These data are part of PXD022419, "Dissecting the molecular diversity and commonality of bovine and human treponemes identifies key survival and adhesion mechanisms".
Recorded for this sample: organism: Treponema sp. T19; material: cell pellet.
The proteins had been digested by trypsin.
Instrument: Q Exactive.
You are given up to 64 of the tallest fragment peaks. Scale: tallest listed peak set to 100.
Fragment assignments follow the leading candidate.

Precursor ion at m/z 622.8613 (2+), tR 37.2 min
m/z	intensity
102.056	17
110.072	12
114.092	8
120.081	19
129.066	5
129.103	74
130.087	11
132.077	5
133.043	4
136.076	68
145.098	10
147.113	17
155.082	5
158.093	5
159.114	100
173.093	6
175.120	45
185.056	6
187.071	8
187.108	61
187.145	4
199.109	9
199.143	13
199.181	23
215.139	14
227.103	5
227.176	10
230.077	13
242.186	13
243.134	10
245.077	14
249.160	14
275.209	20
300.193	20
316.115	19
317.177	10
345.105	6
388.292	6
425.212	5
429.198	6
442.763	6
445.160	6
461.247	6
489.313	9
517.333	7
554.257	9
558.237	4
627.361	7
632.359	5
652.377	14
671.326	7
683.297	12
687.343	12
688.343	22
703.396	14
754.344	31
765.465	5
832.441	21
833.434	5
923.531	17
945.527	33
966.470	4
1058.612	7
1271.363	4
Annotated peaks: {"y1": 147.113, "y2": 275.209, "y3": 388.292, "y4": 517.333, "y5": 632.359, "y6": 703.396, "y7": 832.441, "y8": 945.527, "y9": 1058.612, "b2": 187.108, "b3": 300.193, "y1-H2O": 129.103, "y1-NH3": 130.087, "a2": 159.114, "int. EAD": 316.115, "int. LEAD": 429.198, "int. EADE": 445.160, "imm. E": 102.056}
Peptide: SVILEADELKK
Probability correct: 99%
Other contenders: none in contention
Modifications: none
Molecular formula: C55H97N13O19
Monoisotopic mass: 1243.7024 Da
Error: +4.6 ppm
Explained intensity: 45%
Bond coverage: 9 of 10
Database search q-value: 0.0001
Precursor neutral mass: 1243.708 Da
Residues the ladder does not order: S1-V2
Further peaks fit a co-eluting peptide: NQM(ox)ITNPEGTIYSVKR, 3+, precursor 622.99. Ions: y1 175.120, y4 489.313, y5 652.377, y6 765.465, y8 923.531